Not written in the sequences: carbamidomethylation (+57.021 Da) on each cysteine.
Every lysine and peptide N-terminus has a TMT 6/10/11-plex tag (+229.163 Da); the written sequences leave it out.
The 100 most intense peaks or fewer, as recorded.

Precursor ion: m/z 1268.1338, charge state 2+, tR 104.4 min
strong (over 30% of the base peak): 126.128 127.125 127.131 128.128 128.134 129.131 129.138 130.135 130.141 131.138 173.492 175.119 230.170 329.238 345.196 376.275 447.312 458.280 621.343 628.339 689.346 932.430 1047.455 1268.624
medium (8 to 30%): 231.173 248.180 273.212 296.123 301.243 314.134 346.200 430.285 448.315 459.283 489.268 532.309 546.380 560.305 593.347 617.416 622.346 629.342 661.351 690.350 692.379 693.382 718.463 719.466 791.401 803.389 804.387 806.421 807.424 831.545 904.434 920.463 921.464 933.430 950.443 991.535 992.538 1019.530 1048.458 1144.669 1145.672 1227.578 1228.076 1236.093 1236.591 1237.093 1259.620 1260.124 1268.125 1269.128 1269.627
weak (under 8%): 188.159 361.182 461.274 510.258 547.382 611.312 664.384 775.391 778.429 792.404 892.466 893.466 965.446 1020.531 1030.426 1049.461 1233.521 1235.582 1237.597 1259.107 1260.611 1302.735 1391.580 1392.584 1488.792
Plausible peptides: {"VCAENEN[+0.9840]GEGTPSEITAVAK": "99%"}
Elemental formula: C100[13C]8H177N25[15N]2O40S; Calculated monoisotopic mass: 2534.2576 Da; Error: -1.8 ppm; Explained intensity: 65%; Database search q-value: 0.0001
Ion assignments: cleaved tag at 230.170 | reporter at 129.131 | reporter at 128.134 | reporter at 130.135 | reporter at 129.138 | y1 at 376.275 | b7 at 1047.455 | reporter at 128.128 | y2 at 447.312 | reporter at 127.131 | prec++ isotope at 1268.624 | reporter at 126.128 | reporter at 131.138 | reporter at 127.125 | b1 at 329.238 | reporter at 130.141 | b4 at 689.346 | b6 at 932.430 | prec++ 2nd isotope at 1269.128 | y5 at 718.463 | prec++ at 1268.125 | y3 at 546.380 | b2 at 489.268 | b7 isotope at 1048.458 | a1 at 301.243 | y4 at 617.416 | b5 at 803.389 | y2-NH3 at 430.285 | y9 at 1144.669 | y6 at 831.545 | a6 at 904.434 | b3 at 560.305 | y9 isotope at 1145.672 | b6 isotope at 933.430 | PSE internal at 314.134 | prec++ 3rd isotope at 1269.627 | PSE-H2O internal at 296.123 | y2 isotope at 448.315 | cleaved tag isotope at 231.173 | b5 isotope at 804.387 | y5 isotope at 719.466 | b4 isotope at 690.350 | a3 at 532.309 | a4 at 661.351 | b11 isotope at 1392.584 | b9 at 1233.521 | a5 at 775.391 | a2 at 461.274 | b11 at 1391.580 | y13 at 1488.792 | b7 2nd isotope at 1049.461 | y11 at 1302.735 | y3 isotope at 547.382 | b7-NH3 at 1030.426

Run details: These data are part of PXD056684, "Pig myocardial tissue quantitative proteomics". Species: Sus scrofa domesticus. Sample details: strain: Large White; material: myocardial tissue. The sample was digested using trypsin. Measured on Orbitrap Fusion (HCD).